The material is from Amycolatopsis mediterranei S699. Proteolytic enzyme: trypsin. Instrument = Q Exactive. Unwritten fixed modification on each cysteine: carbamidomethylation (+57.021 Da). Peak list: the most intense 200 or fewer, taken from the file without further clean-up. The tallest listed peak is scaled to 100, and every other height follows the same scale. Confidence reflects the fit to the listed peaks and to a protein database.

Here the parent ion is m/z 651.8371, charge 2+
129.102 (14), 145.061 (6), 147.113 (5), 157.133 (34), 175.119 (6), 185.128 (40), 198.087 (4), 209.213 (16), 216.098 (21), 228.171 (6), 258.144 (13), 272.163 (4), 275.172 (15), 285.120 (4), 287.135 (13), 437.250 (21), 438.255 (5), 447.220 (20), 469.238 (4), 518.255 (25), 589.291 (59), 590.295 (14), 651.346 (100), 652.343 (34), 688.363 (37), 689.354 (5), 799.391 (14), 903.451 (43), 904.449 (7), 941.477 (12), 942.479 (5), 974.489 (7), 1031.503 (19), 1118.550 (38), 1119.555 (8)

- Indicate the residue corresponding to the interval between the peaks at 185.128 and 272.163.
  For a gap of 87.035, the match is serine (S), with residue mass 87.032.

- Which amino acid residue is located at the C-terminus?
  It is lysine (K).

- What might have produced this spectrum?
  1) LASGASQVAAGDQK	0.99

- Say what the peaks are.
  589.291 = y6 | 903.451 = y9 | 185.128 = b2 | 1118.550 = y12 | 688.363 = y7 | 157.133 = a2 | 518.255 = y5 | 216.098 = int(SQ) | 447.220 = y4 | 1031.503 = y11 | 275.172 = y2 | 590.295 = y6 iso1 | 129.102 = y1-H2O | 799.391 = y8-NH3 | 258.144 = y2-NH3 | 287.135 = int(ASQ) | 1119.555 = y12 iso1 | 904.449 = y9 iso1 | 974.489 = y10 | 145.061 = int(SG) | 147.113 = y1 | 198.087 = int(SQ-H2O) | 272.163 = b3 | 469.238 = b6-H2O

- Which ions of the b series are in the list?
  b2 and b3.